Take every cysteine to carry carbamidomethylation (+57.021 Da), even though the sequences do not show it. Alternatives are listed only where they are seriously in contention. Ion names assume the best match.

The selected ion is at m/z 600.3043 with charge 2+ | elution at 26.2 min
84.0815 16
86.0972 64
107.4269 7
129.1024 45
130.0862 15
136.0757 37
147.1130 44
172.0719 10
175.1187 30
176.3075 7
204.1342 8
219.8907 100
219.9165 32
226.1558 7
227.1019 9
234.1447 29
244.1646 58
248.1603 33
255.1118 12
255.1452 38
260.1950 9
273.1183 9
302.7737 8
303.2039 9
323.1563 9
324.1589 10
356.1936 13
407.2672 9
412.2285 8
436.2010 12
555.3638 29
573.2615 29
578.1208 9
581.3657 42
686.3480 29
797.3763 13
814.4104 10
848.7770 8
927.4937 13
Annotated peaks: {"147.1130": "y1 +K", "234.1447": "y2 +S", "436.2010": "y4 +DS", "573.2615": "y5 +H", "686.3480": "y6 +L", "814.4104": "y7 +Q", "927.4937": "y8 +L", "172.0719": "b2 +NG", "273.1183": "b3 +T", "129.1024": "y1-H2O", "130.0862": "y1-NH3", "797.3763": "y7-NH3", "255.1118": "b3-H2O", "84.0815": "imm K-NH3", "86.0972": "imm L/I"}
Best match: NGTLQLHDSSK
ID confidence: confident, 99%
Modifications: none
Monoisotopic mass: 1198.5942 Da
Explained intensity: 40%
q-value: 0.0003
From protein: LD27406p (Dmel\CG8531, Q7K0W1)

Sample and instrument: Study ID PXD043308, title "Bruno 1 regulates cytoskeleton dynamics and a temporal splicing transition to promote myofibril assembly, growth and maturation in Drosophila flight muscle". The origin of the sample is Drosophila melanogaster. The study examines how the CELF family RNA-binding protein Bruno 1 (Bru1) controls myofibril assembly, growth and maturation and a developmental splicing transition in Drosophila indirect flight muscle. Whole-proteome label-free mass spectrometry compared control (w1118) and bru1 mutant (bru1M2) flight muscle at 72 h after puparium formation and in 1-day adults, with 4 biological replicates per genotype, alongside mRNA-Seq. Sample conditions: material: flight muscle. The digestion used trypsin. Fragmentation: HCD; instrument: Q Exactive HF.